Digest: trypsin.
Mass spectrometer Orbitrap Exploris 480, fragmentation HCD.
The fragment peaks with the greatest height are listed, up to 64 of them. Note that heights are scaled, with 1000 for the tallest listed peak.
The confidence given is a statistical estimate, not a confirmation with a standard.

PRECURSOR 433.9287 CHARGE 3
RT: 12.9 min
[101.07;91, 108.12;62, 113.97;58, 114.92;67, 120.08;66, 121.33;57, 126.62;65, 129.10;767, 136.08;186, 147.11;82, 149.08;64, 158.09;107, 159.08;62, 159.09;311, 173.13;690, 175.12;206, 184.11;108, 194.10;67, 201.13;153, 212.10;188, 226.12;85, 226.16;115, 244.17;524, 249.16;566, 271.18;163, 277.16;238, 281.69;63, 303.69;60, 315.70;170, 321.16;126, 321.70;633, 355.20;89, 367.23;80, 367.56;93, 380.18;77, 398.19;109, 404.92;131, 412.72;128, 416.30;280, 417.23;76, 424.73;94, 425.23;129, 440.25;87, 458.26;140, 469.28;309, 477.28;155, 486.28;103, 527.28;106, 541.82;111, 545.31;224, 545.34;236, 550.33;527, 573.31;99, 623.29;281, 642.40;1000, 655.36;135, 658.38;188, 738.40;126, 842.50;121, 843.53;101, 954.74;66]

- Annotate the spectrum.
  642.40 (y5); 173.13 (a2); 321.70 (y5 2+); 550.33 (y9 2+); 416.30 (y3); 545.34 (y4); 175.12 (y1); 658.38 (b6); 271.18 (y2-NH3); 477.28 (y8-H2O 2+); 201.13 (b2); 458.26 (b4); 404.92 (y10 3+); 738.40 (b7-NH3); 842.50 (y7); 541.82 (y9-NH3 2+); 158.09 (y1-NH3); 527.28 (b5-H2O); 486.28 (y8 2+); 367.56 (y9 3+ M+1); 355.20 (int PEK); 440.25 (b4-H2O); 367.23 (y9 3+)

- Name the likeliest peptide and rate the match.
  {"SLKESLPEKIR": 0.99}